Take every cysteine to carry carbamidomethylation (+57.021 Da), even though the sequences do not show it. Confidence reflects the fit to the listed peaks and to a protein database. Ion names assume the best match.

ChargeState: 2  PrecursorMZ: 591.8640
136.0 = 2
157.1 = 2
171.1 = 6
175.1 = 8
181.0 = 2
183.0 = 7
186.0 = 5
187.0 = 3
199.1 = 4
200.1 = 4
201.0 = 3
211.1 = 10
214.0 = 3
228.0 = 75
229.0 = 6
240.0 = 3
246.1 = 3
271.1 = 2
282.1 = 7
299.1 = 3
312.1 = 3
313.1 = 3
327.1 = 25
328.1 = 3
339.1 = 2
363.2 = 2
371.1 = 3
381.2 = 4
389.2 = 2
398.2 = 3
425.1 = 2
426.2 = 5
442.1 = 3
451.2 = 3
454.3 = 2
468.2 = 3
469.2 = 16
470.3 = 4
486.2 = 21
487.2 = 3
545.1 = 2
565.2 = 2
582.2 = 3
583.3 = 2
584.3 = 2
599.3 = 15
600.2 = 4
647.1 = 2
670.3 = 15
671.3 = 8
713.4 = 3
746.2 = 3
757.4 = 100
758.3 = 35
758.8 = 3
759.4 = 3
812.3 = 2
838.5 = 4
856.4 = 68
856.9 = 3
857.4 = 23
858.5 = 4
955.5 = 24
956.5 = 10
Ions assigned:
157.1 y(1)-18
175.1 y(1)
200.1 a(2)
211.1 b(2)-17
228.0 b(2)
271.1 y(2)-17
299.1 a(3)
327.1 b(3)
389.2 y(3)
398.2 a(4)
426.2 b(4)
468.2 y(4)-18
469.2 y(4)-17 or y(9)-18^2
486.2 y(4)
487.2 y(4) M+1
584.3 b(6)
599.3 y(5)
600.2 y(5) M+1
670.3 y(6)
671.3 y(6) M+1
757.4 y(7)
758.3 y(7) M+1
838.5 y(8)-18
856.4 y(8)
955.5 y(9)
956.5 y(9) M+1
Top hit: LNVVSALPTIR - almost certain, 99%
Modifications: none
Monoisotopic mass: 1181.7132 Da
Matched intensity: 77%
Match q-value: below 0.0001
Protein: PBS lyase HEAT-like repeat (Tery_0990, Q117F4)
Location: 80-90
Taxon: Trichodesmium erythraeum
Precursor neutral mass: 1181.713 Da
Order taken from the database: L1-N2, T9-I10

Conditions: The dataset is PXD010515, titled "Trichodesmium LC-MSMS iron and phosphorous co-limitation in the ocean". The sample analysed here came from Trichodesmium erythraeum IMS101. Recorded for this sample: strain: IMS101. Protease used: trypsin. Acquisition instrument: Orbitrap Fusion. Expect fragment mass errors of up to 0.5 m/z.